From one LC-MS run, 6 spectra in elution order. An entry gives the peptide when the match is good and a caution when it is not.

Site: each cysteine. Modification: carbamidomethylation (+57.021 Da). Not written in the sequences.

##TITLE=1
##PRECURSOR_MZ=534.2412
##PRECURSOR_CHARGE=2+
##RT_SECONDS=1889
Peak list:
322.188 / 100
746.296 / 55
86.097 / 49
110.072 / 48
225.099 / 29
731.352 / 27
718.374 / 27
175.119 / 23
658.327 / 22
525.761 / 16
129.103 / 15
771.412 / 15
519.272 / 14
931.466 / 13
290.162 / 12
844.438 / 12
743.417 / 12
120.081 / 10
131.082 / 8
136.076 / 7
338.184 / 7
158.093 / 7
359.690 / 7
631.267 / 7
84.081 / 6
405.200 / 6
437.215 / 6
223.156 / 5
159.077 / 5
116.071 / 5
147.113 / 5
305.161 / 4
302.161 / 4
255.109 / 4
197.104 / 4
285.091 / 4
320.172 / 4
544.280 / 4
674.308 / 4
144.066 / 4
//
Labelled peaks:
* 175.119 = y_1 +R
* 322.188 = y_2 +F
* 437.215 = y_3 +D
* 405.200 = y_6++ +RTD
* 144.066 = b_1 +(ac)-T
* 631.267 = b_5
* 746.296 = b_6 +D
* 158.093 = y_1-NH3
* 305.161 = y_2-NH3
* 116.071 = a_1
* 120.081 = imm F
Candidate peptides: {"(ac)-TDRTDDFR": "confident, 99%"}

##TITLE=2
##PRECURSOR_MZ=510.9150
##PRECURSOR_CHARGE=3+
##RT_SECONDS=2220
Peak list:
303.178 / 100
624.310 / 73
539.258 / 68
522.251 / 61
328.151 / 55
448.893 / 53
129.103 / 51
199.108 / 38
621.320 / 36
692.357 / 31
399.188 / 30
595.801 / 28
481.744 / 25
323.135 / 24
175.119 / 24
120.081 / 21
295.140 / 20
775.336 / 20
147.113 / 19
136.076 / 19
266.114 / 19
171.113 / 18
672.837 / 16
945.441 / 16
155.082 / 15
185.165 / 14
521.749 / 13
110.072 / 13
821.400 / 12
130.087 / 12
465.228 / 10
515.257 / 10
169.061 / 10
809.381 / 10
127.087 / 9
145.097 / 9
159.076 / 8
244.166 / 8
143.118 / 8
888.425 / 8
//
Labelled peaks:
* 175.119 = y_1 +R
* 303.178 = y_2 +Q
* 515.257 = y_4 +PD
* 481.744 = y_7++ +QYR
* 539.258 = y_8++ +D
* 595.801 = y_9++ +L
* 624.310 = y_10++ +G
* 672.837 = y_11++ +P
* 448.893 = y_11+++
* 169.061 = b_2-H2O
* 266.114 = b_3-H2O
* 323.135 = b_4-H2O
* 159.076 = a_2
* 127.087 = internal GP-CO
* 143.118 = internal GL-CO
* 155.082 = internal GP
* 171.113 = internal GL
* 136.076 = imm Y
Candidate peptides: {"EGPGLDQYRPDQR": "confident, 99%"}

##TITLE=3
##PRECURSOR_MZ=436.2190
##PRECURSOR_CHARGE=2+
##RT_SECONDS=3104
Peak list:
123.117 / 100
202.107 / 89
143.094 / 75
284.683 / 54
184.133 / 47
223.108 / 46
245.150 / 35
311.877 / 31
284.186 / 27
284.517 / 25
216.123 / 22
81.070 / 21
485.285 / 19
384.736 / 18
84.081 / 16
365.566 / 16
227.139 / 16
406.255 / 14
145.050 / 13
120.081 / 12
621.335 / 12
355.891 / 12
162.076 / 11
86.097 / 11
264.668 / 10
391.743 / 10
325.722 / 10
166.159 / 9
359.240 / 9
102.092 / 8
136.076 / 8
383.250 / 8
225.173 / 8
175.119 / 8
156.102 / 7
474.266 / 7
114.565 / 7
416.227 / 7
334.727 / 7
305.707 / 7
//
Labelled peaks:
* 175.119 = y_1 +R
* 359.240 = y_3 +IA
* 474.266 = y_4 +D
* 621.335 = y_5 +F
* 223.108 = a_2
* 86.097 = imm L/I
* 120.081 = imm F
* 136.076 = imm Y
Candidate peptides: {"SYFDIAR": "fairly confident, 90%"}

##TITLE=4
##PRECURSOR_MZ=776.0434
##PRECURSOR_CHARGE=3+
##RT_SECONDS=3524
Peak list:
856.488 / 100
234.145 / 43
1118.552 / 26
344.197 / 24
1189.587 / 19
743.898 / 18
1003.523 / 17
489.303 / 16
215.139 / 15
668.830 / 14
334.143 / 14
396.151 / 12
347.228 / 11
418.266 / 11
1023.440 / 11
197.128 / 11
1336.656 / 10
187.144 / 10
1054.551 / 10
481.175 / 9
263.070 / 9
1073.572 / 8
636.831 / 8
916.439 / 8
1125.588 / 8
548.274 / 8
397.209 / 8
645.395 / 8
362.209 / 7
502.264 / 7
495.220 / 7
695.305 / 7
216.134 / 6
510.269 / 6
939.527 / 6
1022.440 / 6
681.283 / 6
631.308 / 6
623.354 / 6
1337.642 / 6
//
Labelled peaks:
* 234.145 = y_2 +SK
* 397.209 = y_3 +Y
* 1073.572 = y_10
* 396.151 = b_3 +(ac)-SEH
* 495.220 = b_4 +V
* 681.283 = b_6 +DA
* 1023.440 = b_9 +VNE
* 216.134 = y_2-H2O
* 362.209 = internal VVY
Candidate peptides: {"(ac)-SEHVDAVNEMVGQHGVVVYSK": "fairly confident, 90%"}

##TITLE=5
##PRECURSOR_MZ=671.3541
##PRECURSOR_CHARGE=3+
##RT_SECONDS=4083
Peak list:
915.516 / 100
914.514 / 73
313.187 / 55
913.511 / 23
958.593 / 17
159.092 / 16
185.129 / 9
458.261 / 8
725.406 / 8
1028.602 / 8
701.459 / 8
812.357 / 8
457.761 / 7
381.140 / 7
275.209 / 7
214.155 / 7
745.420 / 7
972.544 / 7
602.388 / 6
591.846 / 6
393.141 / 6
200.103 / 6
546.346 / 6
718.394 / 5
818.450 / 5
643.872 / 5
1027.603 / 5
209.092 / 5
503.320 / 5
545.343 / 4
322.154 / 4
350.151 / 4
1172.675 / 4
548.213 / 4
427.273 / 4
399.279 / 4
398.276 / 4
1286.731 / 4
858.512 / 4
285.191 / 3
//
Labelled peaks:
* 275.209 = y_2 +KK
* 745.420 = y_7
* 858.512 = y_8 +L
* 972.544 = y_9 +N
* 591.846 = y_11++ +PL
* 725.406 = y_14-H2O++
* 209.092 = b_2-NH3
* 381.140 = b_4-NH3
* 812.357 = b_8-H2O
Candidate peptides: {"QPGDFGLDPLNLTSNPAKK": "fairly confident, 90%"}
Looks chimeric with: ESYWYNDVGTVVVIDKK [z=3] - y_4 503.320, y_5 602.388, y_6 701.459, y_9 958.593, y_12 1286.731

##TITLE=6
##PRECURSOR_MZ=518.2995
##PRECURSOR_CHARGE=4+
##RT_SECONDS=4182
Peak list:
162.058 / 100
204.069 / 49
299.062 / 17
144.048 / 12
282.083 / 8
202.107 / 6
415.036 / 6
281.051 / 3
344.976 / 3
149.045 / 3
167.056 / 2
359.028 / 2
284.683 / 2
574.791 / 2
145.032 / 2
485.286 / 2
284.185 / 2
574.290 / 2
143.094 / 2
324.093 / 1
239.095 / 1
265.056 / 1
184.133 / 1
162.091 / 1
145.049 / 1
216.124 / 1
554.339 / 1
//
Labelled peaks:
* 554.339 = b_5
Candidate peptides: {"NRLAVYSYLFKEGVLVAK": "tentative, 60%"}

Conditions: This sample is of Ectocarpus siliculosus origin. The sample: strain: Ec32; material: histones from isolated nuclei; extract: acid-extracted histones, SDS-PAGE gel band, protease digest. Cleavage enzyme: trypsin. Acquired on Q Exactive HF-X with HCD.